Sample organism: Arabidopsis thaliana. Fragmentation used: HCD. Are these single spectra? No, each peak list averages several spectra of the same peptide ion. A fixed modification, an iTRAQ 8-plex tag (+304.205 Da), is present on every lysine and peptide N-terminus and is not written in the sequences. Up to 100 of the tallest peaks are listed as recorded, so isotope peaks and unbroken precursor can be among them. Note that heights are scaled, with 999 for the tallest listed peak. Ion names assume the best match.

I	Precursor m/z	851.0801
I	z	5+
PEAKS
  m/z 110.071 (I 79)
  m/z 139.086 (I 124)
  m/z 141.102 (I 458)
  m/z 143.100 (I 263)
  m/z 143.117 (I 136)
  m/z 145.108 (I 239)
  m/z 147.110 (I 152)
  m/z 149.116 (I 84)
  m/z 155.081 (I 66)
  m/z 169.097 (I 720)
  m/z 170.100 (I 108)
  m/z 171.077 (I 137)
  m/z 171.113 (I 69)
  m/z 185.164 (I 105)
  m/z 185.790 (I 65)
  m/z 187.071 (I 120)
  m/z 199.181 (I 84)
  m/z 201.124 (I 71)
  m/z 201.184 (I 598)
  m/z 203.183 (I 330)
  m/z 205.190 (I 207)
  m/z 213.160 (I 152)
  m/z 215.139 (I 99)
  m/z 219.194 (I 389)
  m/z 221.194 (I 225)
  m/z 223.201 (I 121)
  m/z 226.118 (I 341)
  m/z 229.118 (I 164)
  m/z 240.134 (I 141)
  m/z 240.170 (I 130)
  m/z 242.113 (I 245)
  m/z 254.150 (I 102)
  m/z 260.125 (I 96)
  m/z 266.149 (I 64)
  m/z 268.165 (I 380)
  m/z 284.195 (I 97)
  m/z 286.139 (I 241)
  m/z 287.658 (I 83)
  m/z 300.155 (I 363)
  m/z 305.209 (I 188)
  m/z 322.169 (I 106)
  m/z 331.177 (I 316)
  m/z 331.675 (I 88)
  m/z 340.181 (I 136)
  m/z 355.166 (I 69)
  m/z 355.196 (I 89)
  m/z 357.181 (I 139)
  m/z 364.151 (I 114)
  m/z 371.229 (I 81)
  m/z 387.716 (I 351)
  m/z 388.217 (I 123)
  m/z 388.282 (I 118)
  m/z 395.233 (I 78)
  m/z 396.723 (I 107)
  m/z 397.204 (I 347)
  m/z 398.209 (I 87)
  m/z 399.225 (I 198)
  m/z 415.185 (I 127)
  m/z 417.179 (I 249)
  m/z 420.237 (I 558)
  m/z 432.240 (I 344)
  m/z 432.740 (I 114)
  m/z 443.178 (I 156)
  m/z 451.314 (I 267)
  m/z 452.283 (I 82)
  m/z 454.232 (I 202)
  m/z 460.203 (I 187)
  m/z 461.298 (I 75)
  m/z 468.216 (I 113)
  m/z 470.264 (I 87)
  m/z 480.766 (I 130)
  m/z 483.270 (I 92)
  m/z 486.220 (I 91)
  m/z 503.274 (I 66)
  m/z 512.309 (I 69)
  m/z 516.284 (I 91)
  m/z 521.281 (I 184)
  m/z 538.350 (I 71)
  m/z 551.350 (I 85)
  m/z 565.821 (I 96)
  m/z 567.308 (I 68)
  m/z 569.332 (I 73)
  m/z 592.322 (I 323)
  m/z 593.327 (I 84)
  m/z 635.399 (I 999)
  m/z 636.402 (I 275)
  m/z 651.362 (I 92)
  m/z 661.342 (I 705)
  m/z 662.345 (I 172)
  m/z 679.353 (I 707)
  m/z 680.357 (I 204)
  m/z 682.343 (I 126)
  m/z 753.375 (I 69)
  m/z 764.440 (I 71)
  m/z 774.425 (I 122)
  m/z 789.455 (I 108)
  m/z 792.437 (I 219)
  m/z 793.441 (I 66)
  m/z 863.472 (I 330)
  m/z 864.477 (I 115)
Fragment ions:
451.314 → y1 +K
538.350 → y2 +S
635.399 → y3 +P
420.237 → b1 +D
521.281 → b2 +T
592.322 → b3 +A
679.353 → b4 +S
792.437 → b5 +I
863.472 → b6 +A
503.274 → b2-H2O
661.342 → b4-H2O
774.425 → b5-H2O
651.362 → a4
764.440 → a5
240.134 → internal-APA
242.113 → internal-TAS-H2O
260.125 → internal-TAS
268.165 → internal-PAV
284.195 → internal-ALV
286.139 → internal-VEG
300.155 → internal-AVE
355.196 → internal-SAVP
397.204 → internal-PAVE
399.225 → internal-VEGI
415.185 → internal-EGID
417.179 → internal-PGFD
454.232 → internal-PAVEG
567.308 → internal-PAVEGI
789.455 → internal-PQMK
305.209 → intact tag
398.209 → internal-PAVE M+1
593.327 → b3 M+1
636.402 → y3 M+1
662.345 → b4-H2O M+1
680.357 → b4 M+1
793.441 → b5 M+1
864.477 → b6 M+1
ID: DTASIAPAVEGIDALVILTSAVPQMKPGFDPSK 90%
Mods: only the fixed ones; Formula: C170[13C]21H316N45[15N]3O57S; Calculated monoisotopic mass: 4250.3640 Da; Intensity explained: 47%; Bonds covered: 9 of 32; From protein: Uncharacterized protein At2g37660, chloroplastic (At2g37660, O80934)